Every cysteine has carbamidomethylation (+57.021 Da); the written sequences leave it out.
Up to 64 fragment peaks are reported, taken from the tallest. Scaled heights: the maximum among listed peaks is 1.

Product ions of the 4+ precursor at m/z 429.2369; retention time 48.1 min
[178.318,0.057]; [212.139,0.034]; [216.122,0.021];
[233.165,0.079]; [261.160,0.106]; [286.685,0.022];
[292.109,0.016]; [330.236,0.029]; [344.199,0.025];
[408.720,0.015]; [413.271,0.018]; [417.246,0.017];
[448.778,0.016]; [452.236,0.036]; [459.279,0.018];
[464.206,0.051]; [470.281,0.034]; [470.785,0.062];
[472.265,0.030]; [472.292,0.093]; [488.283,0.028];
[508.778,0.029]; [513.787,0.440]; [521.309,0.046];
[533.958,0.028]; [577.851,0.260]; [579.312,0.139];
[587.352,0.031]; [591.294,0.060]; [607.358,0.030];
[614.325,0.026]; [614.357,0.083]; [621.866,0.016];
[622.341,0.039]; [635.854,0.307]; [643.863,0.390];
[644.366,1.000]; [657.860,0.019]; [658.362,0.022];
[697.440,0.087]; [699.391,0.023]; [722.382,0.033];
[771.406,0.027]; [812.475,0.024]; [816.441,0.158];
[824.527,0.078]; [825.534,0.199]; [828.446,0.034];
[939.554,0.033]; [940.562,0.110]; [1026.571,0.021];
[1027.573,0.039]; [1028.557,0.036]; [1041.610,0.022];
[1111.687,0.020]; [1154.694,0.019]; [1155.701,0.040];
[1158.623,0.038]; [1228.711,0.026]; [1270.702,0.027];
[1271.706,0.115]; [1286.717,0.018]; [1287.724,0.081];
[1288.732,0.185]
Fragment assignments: 513.787 y9-H2O++; 816.441 c6; 622.341 c10++; 1028.557 z9; 452.236 c7++; 722.382 c12++; 587.352 y5; 472.265 z4; 508.778 c8++; 330.236 c2; 533.958 c13+++; 488.283 y4; 771.406 z13++; 344.199 c5++; 812.475 z7; 699.391 z6; 286.685 c4++; 658.362 c11++ isotope; 657.860 c11++; 459.279 c3; 417.246 y3; 408.720 c6++
Peptide call: RRELDESLQVAERL
How sure: 99%
Precursor error: +0.9 ppm; Backbone bonds with an ion: 13 of 13; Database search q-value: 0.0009; Protein match: Clusterin (CLU, P10909); Residues: 324-337; Organism: Homo sapiens

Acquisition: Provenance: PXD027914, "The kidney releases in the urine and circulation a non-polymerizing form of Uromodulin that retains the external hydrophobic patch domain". The sample originates from Homo sapiens. Sample details: method: Orbitrap Fusion Lumos, chymotrypsin digest, EThcD. Digestion was done with chymotrypsin. The fragments were produced by EThcD.